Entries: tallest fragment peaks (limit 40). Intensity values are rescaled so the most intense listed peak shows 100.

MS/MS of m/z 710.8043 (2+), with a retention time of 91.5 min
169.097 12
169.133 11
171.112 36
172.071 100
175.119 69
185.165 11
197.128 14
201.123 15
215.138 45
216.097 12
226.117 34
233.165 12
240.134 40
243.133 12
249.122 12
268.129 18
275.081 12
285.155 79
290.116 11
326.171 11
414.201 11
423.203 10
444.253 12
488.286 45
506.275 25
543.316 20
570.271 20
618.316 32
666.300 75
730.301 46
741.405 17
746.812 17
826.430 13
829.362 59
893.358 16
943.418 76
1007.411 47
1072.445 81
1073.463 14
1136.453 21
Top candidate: NGLENYC[Carbamidomethyl]FTM[Oxidation]R (99%)
Chemical formula: C59H89N17O20S2 | Matched intensity: 49% | Bond coverage: 8 of 10 | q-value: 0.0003 | Neutral mass: 1419.594 Da
Fragment annotation: 172.071 (b2+); 175.119 (y1+); 268.129 (b3-NH3+); 285.155 (b3+); 414.201 (b4+); 423.203 (y3+); 506.275 (y4-CH4SO+); 570.271 (y4+); 666.300 (y5-CH4SO+); 730.301 (y5+); 829.362 (y6-CH4SO+); 893.358 (y6+); 1007.411 (y7+); 1136.453 (y8+)

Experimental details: The digesting enzyme was trypsin. The measurements were made on Orbitrap Fusion.